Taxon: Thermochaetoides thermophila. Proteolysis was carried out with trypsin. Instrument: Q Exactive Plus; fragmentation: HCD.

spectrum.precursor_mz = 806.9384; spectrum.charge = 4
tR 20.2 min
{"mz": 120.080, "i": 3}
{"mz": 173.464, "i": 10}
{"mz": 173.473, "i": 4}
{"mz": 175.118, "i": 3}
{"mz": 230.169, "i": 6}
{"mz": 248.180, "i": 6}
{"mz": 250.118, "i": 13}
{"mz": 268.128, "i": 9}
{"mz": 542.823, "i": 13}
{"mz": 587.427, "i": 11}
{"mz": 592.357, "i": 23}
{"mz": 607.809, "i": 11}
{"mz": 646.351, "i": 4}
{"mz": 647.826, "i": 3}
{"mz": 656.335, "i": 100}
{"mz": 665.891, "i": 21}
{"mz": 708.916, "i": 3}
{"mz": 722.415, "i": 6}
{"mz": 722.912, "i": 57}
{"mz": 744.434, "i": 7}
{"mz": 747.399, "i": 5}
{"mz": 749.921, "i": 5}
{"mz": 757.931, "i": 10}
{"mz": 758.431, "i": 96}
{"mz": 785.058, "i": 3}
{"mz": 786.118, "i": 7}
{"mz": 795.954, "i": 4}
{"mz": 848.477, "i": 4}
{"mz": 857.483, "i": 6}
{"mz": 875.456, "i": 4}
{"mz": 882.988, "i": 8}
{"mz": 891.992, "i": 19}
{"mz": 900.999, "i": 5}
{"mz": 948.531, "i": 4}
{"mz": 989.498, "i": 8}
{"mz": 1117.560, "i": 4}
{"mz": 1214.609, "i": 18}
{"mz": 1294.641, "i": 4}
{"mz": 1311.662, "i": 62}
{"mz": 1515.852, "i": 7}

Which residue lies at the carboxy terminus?
R, arginine.

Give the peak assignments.
120.080 = Imm-F, 175.118 = y1, 230.169 = cleaved tag, 542.823 = b6 2+, 587.427 = b1, 592.357 = b7 2+, 607.809 = y11 2+, 646.351 = y6, 647.826 = y12-NH3 2+, 656.335 = y12 2+, 665.891 = b8 2+, 722.912 = b9 2+, 747.399 = y7, 749.921 = b10-NH3 2+, 758.431 = b10 2+, 848.477 = b12-H2O 2+, 857.483 = b12 2+, 875.456 = y8, 891.992 = b13-H2O 2+, 900.999 = b13 2+, 948.531 = b14-H2O 2+, 989.498 = y9, 1117.560 = y10, 1214.609 = y11, 1294.641 = y12-NH3, 1311.662 = y12, 1515.852 = b10

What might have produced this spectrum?
[+229.1629]-K[+229.1629]PPSTDVFNAPTSIPPQNQTSSSPLR
Reliability: very high

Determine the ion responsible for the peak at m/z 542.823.
The signal at m/z 542.823 is annotated b6 2+: the first 6 residues (KPPSTD), charge 2+.

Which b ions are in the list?
b1, b6, b7, b8, b9, b10, b12 and b13.

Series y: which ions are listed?
y1, y6, y7, y8, y9, y10, y11 and y12.